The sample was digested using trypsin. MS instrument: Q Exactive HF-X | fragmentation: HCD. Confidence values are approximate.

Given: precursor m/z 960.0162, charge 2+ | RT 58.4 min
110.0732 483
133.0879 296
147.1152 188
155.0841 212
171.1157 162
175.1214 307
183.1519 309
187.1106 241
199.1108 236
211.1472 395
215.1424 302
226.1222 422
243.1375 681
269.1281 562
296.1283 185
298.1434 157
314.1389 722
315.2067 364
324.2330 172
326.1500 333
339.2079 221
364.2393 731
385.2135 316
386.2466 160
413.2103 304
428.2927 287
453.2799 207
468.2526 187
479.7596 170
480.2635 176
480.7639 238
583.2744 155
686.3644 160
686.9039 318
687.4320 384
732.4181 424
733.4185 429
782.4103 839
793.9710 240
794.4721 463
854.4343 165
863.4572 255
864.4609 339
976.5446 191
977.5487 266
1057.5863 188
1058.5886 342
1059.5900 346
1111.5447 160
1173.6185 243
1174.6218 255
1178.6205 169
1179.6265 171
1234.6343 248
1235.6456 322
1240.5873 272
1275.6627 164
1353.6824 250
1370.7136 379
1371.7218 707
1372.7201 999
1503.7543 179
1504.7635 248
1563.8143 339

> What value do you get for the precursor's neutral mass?
Taking the proton mass 1.00728 off the m/z and then multiplying by 2 gives 1918.018 Da.

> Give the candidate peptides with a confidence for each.
ELIPLLEQEATVDTGYK, 99%

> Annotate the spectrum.
mz,ion
147.1152,y1
215.1424,a2
243.1375,b2
453.2799,b4
468.2526,y4
782.4103,y14++
854.4343,y8
1111.5447,y10
1240.5873,y11
1353.6824,y12
1563.8143,y14

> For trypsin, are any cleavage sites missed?
It has none.